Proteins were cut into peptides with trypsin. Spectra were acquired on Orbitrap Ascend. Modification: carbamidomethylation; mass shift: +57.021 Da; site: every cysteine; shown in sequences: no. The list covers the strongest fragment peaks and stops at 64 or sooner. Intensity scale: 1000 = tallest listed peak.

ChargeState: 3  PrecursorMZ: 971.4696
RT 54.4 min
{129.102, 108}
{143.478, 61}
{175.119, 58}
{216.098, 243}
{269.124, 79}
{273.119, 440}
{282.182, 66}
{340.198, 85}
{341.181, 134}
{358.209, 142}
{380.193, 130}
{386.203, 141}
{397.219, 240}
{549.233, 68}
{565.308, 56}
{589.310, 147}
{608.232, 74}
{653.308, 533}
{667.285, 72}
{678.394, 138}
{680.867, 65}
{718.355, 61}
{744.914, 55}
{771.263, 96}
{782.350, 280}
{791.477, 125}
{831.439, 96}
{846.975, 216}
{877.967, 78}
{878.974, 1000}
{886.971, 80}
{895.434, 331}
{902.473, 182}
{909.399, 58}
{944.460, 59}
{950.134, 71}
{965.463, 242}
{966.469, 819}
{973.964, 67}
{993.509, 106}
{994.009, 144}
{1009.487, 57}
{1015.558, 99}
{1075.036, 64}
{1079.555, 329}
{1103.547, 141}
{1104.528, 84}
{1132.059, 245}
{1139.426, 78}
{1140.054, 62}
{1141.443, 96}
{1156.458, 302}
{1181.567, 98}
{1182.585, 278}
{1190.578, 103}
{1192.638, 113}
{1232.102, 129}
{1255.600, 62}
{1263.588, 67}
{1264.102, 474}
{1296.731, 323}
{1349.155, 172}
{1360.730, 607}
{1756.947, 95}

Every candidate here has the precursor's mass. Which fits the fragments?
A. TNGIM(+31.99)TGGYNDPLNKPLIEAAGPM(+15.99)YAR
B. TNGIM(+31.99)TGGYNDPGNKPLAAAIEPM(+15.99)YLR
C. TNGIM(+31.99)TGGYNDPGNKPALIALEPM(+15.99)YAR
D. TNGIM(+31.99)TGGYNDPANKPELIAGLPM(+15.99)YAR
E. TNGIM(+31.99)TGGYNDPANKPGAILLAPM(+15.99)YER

Final answer: C, TNGIM(+31.99)TGGYNDPGNKPALIALEPM(+15.99)YAR. Ion types: b and y; matched: 17 for A, 19 for B, 26 for C, 16 for D and 19 for E.

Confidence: 0.90
Annotation: 175.119 y1; 216.098 b2; 269.124 internal PGN; 273.119 b3; 282.182 internal PAL; 340.198 internal NKP; 358.209 a4; 386.203 b4; 397.219 internal PGNK; 549.233 b5; 565.308 internal PGNKPA; 589.310 y5-CH4SO; 653.308 y5; 680.867 y12^2+; 718.355 y6-CH4SO; 744.914 y13^2+; 782.350 y6; 831.439 y7-CH4SO; 846.975 y16-CH4SO^2+; 878.974 y16^2+; 895.434 y7; 902.473 y8-CH4SO; 950.134 parent-CH4SO^3+; 965.463 parent-H2O^3+; 966.469 y8; 973.964 b19^2+; 993.509 y18^2+; 994.009 y18^2+ isotope; 1009.487 b20^2+; 1015.558 y9-CH4SO; 1075.036 y19^2+; 1079.555 y9; 1103.547 y20^2+; 1132.059 y21^2+; 1139.426 b11-NH3; 1156.458 b11; 1182.585 y22^2+; 1192.638 y10; 1232.102 y23-CH4SO^2+; 1264.102 y23^2+; 1296.731 y12-CH4SO; 1349.155 y25^2+; 1360.730 y12; 1756.947 y16